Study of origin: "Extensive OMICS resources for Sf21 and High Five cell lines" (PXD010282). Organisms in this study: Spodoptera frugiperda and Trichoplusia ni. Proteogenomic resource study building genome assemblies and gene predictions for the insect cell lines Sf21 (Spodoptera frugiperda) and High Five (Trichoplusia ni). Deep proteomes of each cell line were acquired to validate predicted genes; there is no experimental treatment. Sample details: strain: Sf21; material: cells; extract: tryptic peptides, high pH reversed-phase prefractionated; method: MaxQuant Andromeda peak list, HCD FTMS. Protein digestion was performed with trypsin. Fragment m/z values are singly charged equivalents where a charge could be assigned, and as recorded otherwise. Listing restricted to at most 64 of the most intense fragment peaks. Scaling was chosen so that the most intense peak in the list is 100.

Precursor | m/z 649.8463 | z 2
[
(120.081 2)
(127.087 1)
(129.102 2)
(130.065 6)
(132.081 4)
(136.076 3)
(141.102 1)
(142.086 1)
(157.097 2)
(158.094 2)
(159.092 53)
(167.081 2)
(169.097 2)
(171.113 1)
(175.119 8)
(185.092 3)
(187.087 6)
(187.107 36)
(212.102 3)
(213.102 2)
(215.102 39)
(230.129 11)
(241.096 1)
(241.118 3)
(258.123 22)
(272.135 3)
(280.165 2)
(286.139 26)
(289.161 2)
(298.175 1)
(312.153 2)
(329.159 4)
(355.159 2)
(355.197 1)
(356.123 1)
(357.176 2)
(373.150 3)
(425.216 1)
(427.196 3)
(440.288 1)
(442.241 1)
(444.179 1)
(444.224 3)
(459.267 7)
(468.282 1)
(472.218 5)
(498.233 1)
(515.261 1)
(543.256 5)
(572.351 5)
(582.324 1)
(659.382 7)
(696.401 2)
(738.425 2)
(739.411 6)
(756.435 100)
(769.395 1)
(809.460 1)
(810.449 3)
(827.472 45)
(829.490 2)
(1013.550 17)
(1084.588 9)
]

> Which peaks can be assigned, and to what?
756.44: y7
159.09: Imm-W
827.47: y8
215.10: b2
187.11: a2
286.14: b3
258.12: internal-AW
1013.55: y9
230.13: internal-AW-28
1084.59: y10
175.12: y1
459.27: y4
659.38: y6
739.41: y7-17
543.26: b5
472.22: b4
572.35: y5
329.16: internal-AWA
272.14: y2-17
810.45: y8-17
185.09: internal-PS
444.22: a4
738.43: y7-18
289.16: y2
157.10: internal-PS-28
280.17: internal-PSL-18
158.09: y1-17
169.10: internal-AP
167.08: internal-PS-18
355.20: internal-PSLG
515.26: a5
442.24: y4-17
809.46: y8-18
468.28: internal-PSLGL
141.10: internal-AP-28
582.32: internal-PSLGLN
171.11: internal-VA
298.18: internal-PSL

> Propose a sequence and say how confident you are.
  DVAWAPSLGLNR (99%)

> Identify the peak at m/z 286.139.
That's b3 at m/z 286.139, in other words the first 3 residues (DVA), charge 1+.

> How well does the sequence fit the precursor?
The calculated value is m/z 649.8462, and the resulting error is +0.1 ppm.

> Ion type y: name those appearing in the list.
y1, y2, y4, y5, y6, y7, y8, y9 and y10.

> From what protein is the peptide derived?
Protein SEC13 homolog (LOC118275342, A0A2H1V4N6, Spodoptera frugiperda), residues 214 to 225.